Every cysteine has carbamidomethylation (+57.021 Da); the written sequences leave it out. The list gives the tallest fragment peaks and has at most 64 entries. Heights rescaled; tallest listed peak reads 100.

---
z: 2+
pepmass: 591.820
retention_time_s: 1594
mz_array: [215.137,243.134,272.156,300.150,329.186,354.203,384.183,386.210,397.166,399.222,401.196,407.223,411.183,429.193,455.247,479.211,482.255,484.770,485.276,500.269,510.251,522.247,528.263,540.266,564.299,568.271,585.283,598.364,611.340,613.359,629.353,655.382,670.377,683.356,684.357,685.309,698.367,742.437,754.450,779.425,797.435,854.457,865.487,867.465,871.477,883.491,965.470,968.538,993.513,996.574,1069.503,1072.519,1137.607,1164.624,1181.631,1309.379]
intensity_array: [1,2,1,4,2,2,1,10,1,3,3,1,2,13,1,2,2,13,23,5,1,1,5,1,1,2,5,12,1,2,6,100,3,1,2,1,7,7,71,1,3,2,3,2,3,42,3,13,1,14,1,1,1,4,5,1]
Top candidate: GELEVGIVGGPR, probability 0.99
Theoretical neutral mass: 1181.6404 Da | Matched intensity: 79% | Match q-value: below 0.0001 | From protein: Proteasome alpha-type subunits domain-containing protein (PDIGIT_LOCUS7254, A0A9W4UE19) | Precursor neutral mass: 1181.625 Da | Order not shown by the fragments: G1-E2, G10-R12
Interpreted peaks:
m/z 215.137: int(EL-CO)
m/z 243.134: int(EL)
m/z 272.156: a3
m/z 300.150: b3
m/z 329.186: y3
m/z 386.210: y4
m/z 399.222: int(LEVG)
m/z 401.196: a4
m/z 411.183: b4-H2O
m/z 429.193: b4
m/z 485.276: y5
m/z 500.269: a5
m/z 510.251: b5-H2O
m/z 528.263: b5
m/z 585.283: b6
m/z 598.364: y6
m/z 655.382: y7
m/z 698.367: b7
m/z 754.450: y8
m/z 779.425: b8-H2O
m/z 797.435: b8
m/z 854.457: b9
m/z 865.487: y9-H2O
m/z 883.491: y9
m/z 996.574: y10

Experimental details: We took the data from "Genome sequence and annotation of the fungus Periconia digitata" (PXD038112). The sample under study is from Periconia digitata. Experimental condition: strain: Y3 (CNCM I-4278); material: mycelium. The digest was prepared with trypsin. Spectra from timsTOF Pro.